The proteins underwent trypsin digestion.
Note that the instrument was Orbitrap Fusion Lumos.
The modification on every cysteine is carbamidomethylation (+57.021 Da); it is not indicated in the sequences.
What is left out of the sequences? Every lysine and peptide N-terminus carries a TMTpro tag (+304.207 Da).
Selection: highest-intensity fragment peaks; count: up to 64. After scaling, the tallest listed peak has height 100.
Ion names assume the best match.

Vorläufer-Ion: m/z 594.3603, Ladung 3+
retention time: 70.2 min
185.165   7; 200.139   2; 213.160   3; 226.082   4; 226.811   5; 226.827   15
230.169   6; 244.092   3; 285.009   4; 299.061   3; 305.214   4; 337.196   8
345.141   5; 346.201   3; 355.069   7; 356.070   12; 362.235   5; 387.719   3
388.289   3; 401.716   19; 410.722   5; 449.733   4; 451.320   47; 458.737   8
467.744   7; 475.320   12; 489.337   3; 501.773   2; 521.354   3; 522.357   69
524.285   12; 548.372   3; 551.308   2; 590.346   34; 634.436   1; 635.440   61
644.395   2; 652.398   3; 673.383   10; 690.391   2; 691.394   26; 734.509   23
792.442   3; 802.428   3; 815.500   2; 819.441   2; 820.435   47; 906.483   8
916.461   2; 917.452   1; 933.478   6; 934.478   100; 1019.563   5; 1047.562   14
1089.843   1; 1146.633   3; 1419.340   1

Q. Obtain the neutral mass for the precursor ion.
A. The neutral mass is 1780.059 Da, from (m/z − 1.00728) × 3.

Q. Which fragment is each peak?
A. {"185.17": "int(IV-28)", "213.16": "int(IV)", "226.08": "int(EN-18)", "244.09": "int(EN)", "305.21": "whole tag", "345.14": "int(TEN)", "362.24": "b1", "451.32": "y1", "475.32": "b2", "522.36": "y2", "590.35": "b3", "635.44": "y3", "673.38": "b4-18", "691.39": "b4", "734.51": "y4", "792.44": "a5", "802.43": "b5-18", "820.44": "b5", "906.48": "a6", "916.46": "b6-18", "917.45": "b6-17", "934.48": "b6", "1019.56": "a7", "1047.56": "b7", "1146.63": "b8"}

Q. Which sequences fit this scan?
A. GLDTENIVIAK 0.99